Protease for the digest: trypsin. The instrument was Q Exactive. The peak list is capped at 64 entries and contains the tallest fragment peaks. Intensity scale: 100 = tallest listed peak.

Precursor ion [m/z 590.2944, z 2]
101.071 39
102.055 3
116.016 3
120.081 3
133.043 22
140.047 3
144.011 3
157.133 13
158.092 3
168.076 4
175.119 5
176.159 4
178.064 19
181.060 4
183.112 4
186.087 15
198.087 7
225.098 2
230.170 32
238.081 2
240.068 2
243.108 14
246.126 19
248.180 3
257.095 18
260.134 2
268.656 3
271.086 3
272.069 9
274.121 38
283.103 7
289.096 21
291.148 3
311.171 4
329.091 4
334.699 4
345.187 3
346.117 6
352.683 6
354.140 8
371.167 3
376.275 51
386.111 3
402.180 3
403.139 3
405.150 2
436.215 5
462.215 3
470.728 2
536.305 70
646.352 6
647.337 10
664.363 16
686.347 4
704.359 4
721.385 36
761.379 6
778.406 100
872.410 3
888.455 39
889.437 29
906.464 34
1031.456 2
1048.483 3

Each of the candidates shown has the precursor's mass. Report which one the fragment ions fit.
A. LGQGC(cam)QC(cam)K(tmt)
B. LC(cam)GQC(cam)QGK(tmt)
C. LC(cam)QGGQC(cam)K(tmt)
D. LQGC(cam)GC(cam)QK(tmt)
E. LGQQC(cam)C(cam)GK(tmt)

Best fit: C
Counting the matched b and y ions gives 3 for A, 4 for B, 8 for C, 3 for D and 1 for E.

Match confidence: 99%
Interpreted peaks:
imm Q 101.07
imm C(cam) 133.04
internal QG-CO 158.09
internal QG 186.09
whole tag 230.17
internal QGG 243.11
a2 246.13
b2 274.12
internal C(cam)Q 289.10
internal C(cam)QG 346.12
y4-NH3^2+ 352.68
internal QGGQ 371.17
y1 376.28
b3 402.18
internal C(cam)QGG 403.14
y2 536.31
y3-H2O 646.35
y3-NH3 647.34
y3 664.36
y4-NH3 704.36
y4 721.39
y5-NH3 761.38
y5 778.41
y6-NH3 889.44
y6 906.46